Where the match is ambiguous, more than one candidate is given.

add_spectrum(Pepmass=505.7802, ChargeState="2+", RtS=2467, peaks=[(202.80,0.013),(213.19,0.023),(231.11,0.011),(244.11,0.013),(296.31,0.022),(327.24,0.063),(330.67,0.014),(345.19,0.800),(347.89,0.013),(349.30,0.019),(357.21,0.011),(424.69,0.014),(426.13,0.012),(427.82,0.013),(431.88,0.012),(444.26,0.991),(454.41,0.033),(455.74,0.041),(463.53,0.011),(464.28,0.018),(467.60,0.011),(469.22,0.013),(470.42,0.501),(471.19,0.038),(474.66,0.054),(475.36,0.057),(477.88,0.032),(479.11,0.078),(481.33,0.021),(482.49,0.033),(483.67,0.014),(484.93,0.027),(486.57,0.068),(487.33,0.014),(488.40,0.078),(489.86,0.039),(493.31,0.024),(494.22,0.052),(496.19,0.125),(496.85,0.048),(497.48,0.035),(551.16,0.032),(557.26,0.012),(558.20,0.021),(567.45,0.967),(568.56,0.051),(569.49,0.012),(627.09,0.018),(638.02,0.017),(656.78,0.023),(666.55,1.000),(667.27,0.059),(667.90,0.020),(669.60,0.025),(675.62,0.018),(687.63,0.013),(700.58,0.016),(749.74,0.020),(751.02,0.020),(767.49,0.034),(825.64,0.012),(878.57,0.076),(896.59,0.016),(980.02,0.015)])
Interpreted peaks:
- y3-H2O, 327.24
- y3, 345.19
- y4, 444.26
- b4, 454.41
- p-H2O 2+, 496.85
- b5, 567.45
- b5 M+1, 568.56
- b6, 666.55
- y7, 767.49
- b8, 878.57
Ranked matches:
1. KDPIIVPDN	firm, 99%
PTMs: none
Molecular formula: C45H75N11O15
Calculated mass: 1009.5444 Da
Matched intensity: 68%
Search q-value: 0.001
Residues whose order the peaks leave open: K1-D2, P3-I4, P7-D8

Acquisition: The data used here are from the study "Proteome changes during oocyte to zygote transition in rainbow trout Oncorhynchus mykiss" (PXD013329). The origin of the sample is Oncorhynchus mykiss. Sample conditions: material: egg; extract: 1% SDS lysate, in-gel trypsin digest. Cleavage enzyme: trypsin. Note that the data were acquired on LTQ Orbitrap Elite with CID fragmentation. Fragment m/z values are accurate only to about 0.5.